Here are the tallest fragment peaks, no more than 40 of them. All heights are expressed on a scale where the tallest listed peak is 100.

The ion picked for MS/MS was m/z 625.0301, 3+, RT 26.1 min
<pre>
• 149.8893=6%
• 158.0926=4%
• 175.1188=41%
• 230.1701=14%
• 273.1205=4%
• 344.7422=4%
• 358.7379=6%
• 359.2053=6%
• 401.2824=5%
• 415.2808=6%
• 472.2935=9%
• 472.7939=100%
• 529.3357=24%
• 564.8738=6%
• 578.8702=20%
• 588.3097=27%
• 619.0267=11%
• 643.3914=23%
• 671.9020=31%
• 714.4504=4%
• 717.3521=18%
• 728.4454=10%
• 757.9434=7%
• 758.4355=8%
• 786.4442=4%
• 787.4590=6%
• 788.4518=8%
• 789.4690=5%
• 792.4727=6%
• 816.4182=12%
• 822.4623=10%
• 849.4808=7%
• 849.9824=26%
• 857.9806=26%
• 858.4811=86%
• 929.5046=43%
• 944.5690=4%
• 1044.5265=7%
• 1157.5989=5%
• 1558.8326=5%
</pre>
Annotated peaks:
* 175.1188 = y1+ +R
* 588.3097 = y5+
* 717.3521 = y6+ +E
* 816.4182 = y7+ +V
* 929.5046 = y8+ +L
* 1044.5265 = y9+ +D
* 757.9434 = y11++ +K[TMT6plex]L
* 358.7379 = b2++ +[TMT6plex]-EK[TMT6plex]
* 415.2808 = b3++ +L
* 472.7939 = b4++ +D
* 529.3357 = b5++ +L
* 578.8702 = b6++ +V
* 643.3914 = b7++ +E
* 671.9020 = b8++ +G
* 728.4454 = b9++ +L
* 792.4727 = b10++ +Q
* 849.9824 = b11++ +D
* 158.0926 = y1-NH3+
* 273.1205 = y2-NH3+
* 619.0267 = precursor-H2O+++
* 230.1701 = tag ion
Sequences that fit:
#1 [TMT6plex]-EK[TMT6plex]LDLVEGLQDR [0.99]
Monoisotopic mass: 1872.0722 Da
Error: -2.0 ppm
Matched intensity: 67%
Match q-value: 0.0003
Order not shown by the fragments: none

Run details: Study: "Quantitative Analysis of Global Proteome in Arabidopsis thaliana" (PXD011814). Sample origin: Arabidopsis thaliana. Conditions of this sample: material: seedling. For digestion, trypsin was used. For these measurements the instrument was Q Exactive and fragmentation was done by HCD.